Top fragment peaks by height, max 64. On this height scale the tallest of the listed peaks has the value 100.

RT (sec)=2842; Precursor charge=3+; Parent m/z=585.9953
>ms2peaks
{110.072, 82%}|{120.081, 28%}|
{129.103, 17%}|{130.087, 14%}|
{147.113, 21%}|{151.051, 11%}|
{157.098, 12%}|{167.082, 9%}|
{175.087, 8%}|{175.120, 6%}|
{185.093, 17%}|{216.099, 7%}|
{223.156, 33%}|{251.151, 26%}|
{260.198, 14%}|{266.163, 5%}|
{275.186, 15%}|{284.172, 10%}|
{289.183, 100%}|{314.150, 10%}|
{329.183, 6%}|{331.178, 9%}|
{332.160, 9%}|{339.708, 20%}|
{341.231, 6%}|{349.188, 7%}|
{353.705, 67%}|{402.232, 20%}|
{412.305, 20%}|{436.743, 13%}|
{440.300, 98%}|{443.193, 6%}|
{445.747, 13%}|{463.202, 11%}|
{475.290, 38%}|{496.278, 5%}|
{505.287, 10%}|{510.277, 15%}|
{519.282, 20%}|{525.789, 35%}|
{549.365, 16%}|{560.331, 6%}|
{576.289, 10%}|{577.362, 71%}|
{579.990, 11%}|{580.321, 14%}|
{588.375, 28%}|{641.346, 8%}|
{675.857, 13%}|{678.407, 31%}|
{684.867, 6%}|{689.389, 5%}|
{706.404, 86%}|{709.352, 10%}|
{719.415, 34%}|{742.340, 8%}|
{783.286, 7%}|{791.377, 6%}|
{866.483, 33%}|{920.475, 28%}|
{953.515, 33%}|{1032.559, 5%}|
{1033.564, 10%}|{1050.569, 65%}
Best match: RIAVHEPSFMISQLK - 99%
Chemical formula: C79H130N22O21S
Precursor mass error: +7.9 ppm
Intensity explained: 83%
Taxon: Homo sapiens
Neutral mass: 1754.964 Da
Residues whose order the peaks leave open: R1-A3
Marked peaks: [(147.11, "y1"), (260.20, "y2"), (475.29, "y4"), (588.38, "y5"), (719.42, "y6"), (866.48, "y7"), (953.52, "y8"), (1050.57, "y9"), (525.79, "y9++"), (341.23, "b3"), (440.30, "b4"), (577.36, "b5"), (289.18, "b5++"), (706.40, "b6"), (353.71, "b6++"), (402.23, "b7++"), (445.75, "b8++"), (519.28, "b9++"), (641.35, "b11++"), (684.87, "b12++"), (129.10, "y1-H2O"), (130.09, "y1-NH3"), (1032.56, "y9-H2O"), (560.33, "b5-NH3"), (436.74, "b8-H2O++"), (510.28, "b9-H2O++"), (576.29, "b10-NH3++"), (675.86, "b12-H2O++"), (412.31, "a4"), (549.37, "a5"), (678.41, "a6"), (579.99, "prec-H2O+++"), (580.32, "prec-NH3+++"), (157.10, "internal PS-CO"), (167.08, "internal PS-H2O"), (185.09, "internal PS"), (216.10, "internal SQ"), (314.15, "internal PSF-H2O"), (329.18, "internal ISQ"), (332.16, "internal PSF"), (463.20, "internal PSFM"), (110.07, "H immonium"), (120.08, "F immonium")]

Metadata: The sample under study is from Homo sapiens. Peptides were fragmented with HCD.